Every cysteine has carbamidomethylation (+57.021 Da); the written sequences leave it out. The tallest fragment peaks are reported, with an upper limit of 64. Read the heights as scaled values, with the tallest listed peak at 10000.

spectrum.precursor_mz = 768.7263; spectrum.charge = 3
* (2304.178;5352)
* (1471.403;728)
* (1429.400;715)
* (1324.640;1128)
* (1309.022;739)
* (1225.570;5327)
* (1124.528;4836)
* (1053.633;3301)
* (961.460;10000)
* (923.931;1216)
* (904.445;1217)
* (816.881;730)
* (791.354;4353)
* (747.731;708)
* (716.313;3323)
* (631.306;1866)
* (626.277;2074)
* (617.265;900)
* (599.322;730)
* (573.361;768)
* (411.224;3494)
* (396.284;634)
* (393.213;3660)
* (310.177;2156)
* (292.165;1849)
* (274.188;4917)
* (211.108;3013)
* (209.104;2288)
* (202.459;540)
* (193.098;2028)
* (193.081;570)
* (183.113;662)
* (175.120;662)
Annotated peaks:
209.104	b2
573.361	y5
617.265	b12-H2O²⁺
626.277	b12²⁺
716.313	b7
816.881	b16²⁺
923.931	b18²⁺
1053.633	y10
2304.178	precursor
Rank 1: HASEPGHVSTTM[Oxidation]PGNIVDVLVK (confidence 90%)
Modifications: oxidation on M12
Chemical formula: C99H162N28O33S
Calculated mass: 2303.1580 Da
Matched intensity: 26%
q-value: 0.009
Precursor neutral mass: 2303.157 Da

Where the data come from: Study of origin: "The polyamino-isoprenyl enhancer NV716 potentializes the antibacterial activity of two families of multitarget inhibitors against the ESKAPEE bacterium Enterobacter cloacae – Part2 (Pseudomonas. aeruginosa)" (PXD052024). The sample derives from Pseudomonas aeruginosa BWHPSA046. Recorded for this sample: strain: PAO1; material: total cell lysate; extract: streptavidin enrichment of desthiobiotin-clicked proteins. Digestion was done with trypsin. Instrument | Q Exactive Plus. Note that fragments of known charge are reported as if singly charged.